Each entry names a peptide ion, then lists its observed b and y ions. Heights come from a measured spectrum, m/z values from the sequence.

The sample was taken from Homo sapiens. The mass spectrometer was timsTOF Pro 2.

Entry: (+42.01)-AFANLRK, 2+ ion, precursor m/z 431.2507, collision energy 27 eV
<peaks>
303.214|47.2 = y2
416.298|100.0 = y3
530.341|62.3 = y4
601.378|40.6 = y5
715.389|59.4 = b6
748.446|89.6 = y6
</peaks>

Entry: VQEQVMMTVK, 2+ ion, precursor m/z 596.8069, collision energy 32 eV
<peaks>
228.134|93.7 = b2
357.177|60.0 = b3
478.269|76.9 = y4
584.304|10.5 = b5
609.310|75.8 = y5
708.378|81.1 = y6
715.344|67.4 = b6
836.437|100.0 = y7
846.385|77.9 = b7
965.479|74.8 = y8
1093.538|29.5 = y9
</peaks>

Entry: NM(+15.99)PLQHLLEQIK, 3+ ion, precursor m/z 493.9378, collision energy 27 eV
<peaks>
372.237|93.7 = y6^2
440.766|20.7 = y7^2
517.298|47.8 = y4
561.338|75.7 = y9^2
609.864|54.1 = y10^2
630.382|100.0 = y5
743.466|45.9 = y6
880.525|45.9 = y7
1008.584|50.4 = y8
</peaks>

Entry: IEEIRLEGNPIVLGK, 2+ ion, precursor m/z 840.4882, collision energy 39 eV
<peaks>
317.218|61.8 = y3
372.177|97.1 = b3
416.287|44.1 = y4
626.424|73.5 = y6
641.362|88.2 = b5
797.488|70.6 = y8
883.488|100.0 = b7
1039.615|14.7 = y10
1054.553|44.1 = b9
1151.605|48.5 = b10
1264.690|14.7 = b11
1363.758|63.2 = b12
1476.842|29.4 = b13
</peaks>

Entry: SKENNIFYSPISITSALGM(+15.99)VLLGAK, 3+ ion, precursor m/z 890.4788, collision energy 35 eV
<peaks>
388.255|43.3 = y4
501.340|29.1 = y5
542.259|47.0 = b9^2
588.836|8.2 = y12^2
600.408|18.7 = y6
647.327|62.0 = b11^2
686.347|26.9 = b6
690.843|46.3 = b12^2
747.385|79.8 = b13^2
747.443|32.1 = y7
793.963|18.7 = y16^2
797.909|60.4 = b14^2
804.465|100.0 = y8
833.415|22.4 = b7
841.425|32.1 = b15^2
876.944|32.1 = b16^2
917.549|47.8 = y9
933.486|35.8 = b17^2
961.997|51.5 = b18^2
988.586|60.4 = y10
996.479|37.3 = b8
1035.514|42.5 = b19^2
1075.618|49.2 = y11
1083.510|23.1 = b9
1141.590|74.6 = b21^2
1176.666|27.6 = y12
1198.133|52.2 = b22^2
1262.162|37.3 = b24^2
1293.647|22.4 = b11
1376.782|19.4 = y14
</peaks>

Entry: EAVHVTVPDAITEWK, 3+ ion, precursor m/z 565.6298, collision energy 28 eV
<peaks>
319.169|10.8 = b6^2
333.192|66.7 = y2
437.214|70.3 = b4
462.235|100.0 = y3
480.245|68.5 = y8^2
536.283|44.1 = b5
563.282|80.2 = y4
637.330|41.4 = b6
676.366|54.1 = y5
736.399|52.2 = b7
747.404|91.0 = y6
747.901|68.5 = y13^2
833.452|59.5 = b8
862.430|61.3 = y7
948.479|30.6 = b9
959.483|10.8 = y8
1019.516|68.5 = b10
</peaks>

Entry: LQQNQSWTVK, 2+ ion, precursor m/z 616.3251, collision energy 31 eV
<peaks>
242.150|100.0 = b2
246.181|78.6 = y2
347.229|47.0 = y3
370.208|52.1 = b3
484.251|48.7 = b4
533.308|61.5 = y4
612.310|83.7 = b5
620.340|52.1 = y5
748.399|66.7 = y6
862.442|23.9 = y7
986.469|41.0 = b8
990.500|80.3 = y8
1085.537|59.8 = b9
</peaks>

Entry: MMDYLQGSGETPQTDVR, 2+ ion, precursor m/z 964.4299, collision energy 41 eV
<peaks>
378.115|50.0 = b3
389.214|28.7 = y3
490.262|86.1 = y4
541.179|45.1 = b4
654.263|48.4 = b5
715.373|100.0 = y6
782.321|64.7 = b6
816.421|64.7 = y7
839.343|10.7 = b7
926.375|50.8 = b8
945.464|54.9 = y8
983.396|12.3 = b9
1002.485|9.8 = y9
1089.517|8.2 = y10
1112.439|64.7 = b10
1146.539|68.0 = y11
1213.486|19.7 = b11
1274.597|34.4 = y12
1387.681|31.2 = y13
1438.598|9.0 = b13
1550.745|29.5 = y14
1665.771|26.2 = y15
</peaks>